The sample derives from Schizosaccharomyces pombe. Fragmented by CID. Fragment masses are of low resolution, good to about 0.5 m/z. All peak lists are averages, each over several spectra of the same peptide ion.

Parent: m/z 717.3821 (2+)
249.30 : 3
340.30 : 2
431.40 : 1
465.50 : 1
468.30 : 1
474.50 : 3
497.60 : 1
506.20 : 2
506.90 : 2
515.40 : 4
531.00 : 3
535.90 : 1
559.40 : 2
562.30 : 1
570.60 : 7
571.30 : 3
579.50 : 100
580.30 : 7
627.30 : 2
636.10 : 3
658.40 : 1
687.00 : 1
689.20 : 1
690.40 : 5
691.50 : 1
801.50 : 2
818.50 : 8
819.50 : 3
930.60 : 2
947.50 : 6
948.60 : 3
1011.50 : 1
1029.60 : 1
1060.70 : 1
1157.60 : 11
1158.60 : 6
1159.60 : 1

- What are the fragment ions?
  559.40  y4
690.40  y5
818.50  y6
947.50  y7
474.50  y7^2
531.00  y8^2
1157.60  y9
579.50  y9^2
636.10  y10^2
249.30  a2
691.50  y5 13C
819.50  y6 13C
948.60  y7 13C
1158.60  y9 13C

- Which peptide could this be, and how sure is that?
  YIPLEQMQQRK, 99%